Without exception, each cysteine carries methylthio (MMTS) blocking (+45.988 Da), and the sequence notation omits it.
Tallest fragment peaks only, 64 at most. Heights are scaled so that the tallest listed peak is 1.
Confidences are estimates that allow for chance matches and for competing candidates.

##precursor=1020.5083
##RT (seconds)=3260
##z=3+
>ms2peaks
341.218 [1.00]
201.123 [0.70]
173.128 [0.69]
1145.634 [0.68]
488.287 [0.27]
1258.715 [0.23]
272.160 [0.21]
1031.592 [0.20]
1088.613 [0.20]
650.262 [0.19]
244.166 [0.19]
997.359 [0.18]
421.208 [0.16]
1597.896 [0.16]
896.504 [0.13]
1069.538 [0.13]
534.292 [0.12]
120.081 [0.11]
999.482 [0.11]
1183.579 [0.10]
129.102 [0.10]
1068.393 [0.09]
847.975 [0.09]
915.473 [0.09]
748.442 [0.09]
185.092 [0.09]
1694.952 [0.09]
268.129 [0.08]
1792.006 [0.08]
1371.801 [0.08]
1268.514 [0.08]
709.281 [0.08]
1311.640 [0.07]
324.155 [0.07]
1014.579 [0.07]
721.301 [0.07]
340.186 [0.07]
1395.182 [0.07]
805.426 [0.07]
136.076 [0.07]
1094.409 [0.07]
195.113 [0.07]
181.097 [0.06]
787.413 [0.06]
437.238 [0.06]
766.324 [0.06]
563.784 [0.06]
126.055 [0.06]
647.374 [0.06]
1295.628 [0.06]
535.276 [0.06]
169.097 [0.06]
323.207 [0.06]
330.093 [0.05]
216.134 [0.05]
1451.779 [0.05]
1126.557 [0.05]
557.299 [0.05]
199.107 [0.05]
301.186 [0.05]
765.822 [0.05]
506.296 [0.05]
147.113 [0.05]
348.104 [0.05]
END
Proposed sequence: TVAPSTCSKPTCPPPELLGGPSVFIFPPK 0.99
Elemental formula: C139H219N31O38S4 | Calculated mass: 3058.5040 Da | Explained intensity: 78% | Bonds covered: 16 of 28
Explained peaks: 120.081 = immonium F, 129.102 = y1-H2O, 147.113 = y1, 169.097 = internal AP, 173.128 = a2, 181.097 = internal PT-H2O, 185.092 = internal PS, 195.113 = internal PP, 199.107 = internal PT, 201.123 = b2, 216.134 = internal SK, 244.166 = y2, 272.160 = b3, 301.186 = y5 2+, 323.207 = y3-H2O, 324.155 = internal PPE, 330.093 = internal PTC-H2O, 340.186 = internal PEL, 341.218 = y3, 348.104 = internal PTC, 421.208 = internal PPPE, 437.238 = internal PPEL, 488.287 = y4, 534.292 = internal PPPEL, 647.374 = internal PPPELL, 650.262 = internal PSTCSK, 748.442 = y6, 847.975 = y16 2+, 896.504 = y17 2+, 1031.592 = y9, 1088.613 = y10, 1145.634 = y11, 1258.715 = y12, 1268.514 = b12, 1371.801 = y13, 1597.896 = y15, 1694.952 = y16, 1792.006 = y17

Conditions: Organisms in this study: Caenorhabditis elegans and Homo sapiens. Digestion enzyme: trypsin. Precursors were fragmented using HCD.